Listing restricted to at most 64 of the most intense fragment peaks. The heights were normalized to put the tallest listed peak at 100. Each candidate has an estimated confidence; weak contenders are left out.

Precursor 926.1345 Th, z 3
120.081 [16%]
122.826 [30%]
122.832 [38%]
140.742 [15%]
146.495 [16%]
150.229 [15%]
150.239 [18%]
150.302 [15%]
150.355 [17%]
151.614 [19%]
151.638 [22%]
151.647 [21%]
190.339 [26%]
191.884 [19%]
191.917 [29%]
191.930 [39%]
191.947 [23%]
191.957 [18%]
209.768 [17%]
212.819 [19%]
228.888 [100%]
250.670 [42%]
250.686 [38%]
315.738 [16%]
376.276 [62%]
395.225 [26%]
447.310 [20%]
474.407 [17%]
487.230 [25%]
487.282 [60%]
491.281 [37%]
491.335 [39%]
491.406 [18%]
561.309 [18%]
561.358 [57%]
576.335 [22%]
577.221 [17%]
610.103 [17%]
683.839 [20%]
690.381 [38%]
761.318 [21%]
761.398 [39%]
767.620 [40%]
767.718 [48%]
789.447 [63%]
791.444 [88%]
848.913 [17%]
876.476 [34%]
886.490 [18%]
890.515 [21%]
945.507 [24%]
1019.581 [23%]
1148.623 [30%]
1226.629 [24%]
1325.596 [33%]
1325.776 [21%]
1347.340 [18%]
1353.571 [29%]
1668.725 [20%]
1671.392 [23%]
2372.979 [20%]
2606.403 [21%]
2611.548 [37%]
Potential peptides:
  (tmt)-AFQNVSSFDSAM(ox)VEQVTENAK(tmt)	0.90
Elemental formula: C114[13C]8H192N28[15N]2O41S
Calculated mass: 2775.3791 Da
Mass error: +0.9 ppm
Intensity explained: 24%
Cleavages seen: 9 of 20
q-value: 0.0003
Protein's organism: Lacticaseibacillus rhamnosus
Order taken from the database: A1-Q3, S7-Q15, T17-E18
Annotation:
m/z 120.08: imm F
m/z 376.28: y1
m/z 447.31: y2
m/z 561.36: y3
m/z 576.34: b3
m/z 690.38: b4
m/z 789.45: b5
m/z 791.44: y5
m/z 876.48: b6
m/z 890.52: y6
m/z 945.51: b7-H2O

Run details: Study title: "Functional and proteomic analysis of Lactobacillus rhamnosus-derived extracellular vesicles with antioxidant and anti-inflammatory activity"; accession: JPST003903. Organism of origin: Lacticaseibacillus rhamnosus. Conditions of this sample: strain: BS-Pro-8 (KCTC 15876BP); material: bacterial vesicles (extracellular vesicles and cell-derived vesicles, pooled); method: TMT 6-plex, nano-LC C18, Orbitrap Exploris 480; tmt channels: extracellular vesicles and cell-derived vesicles. The protease used was trypsin. For these spectra the fragmentation method was HCD.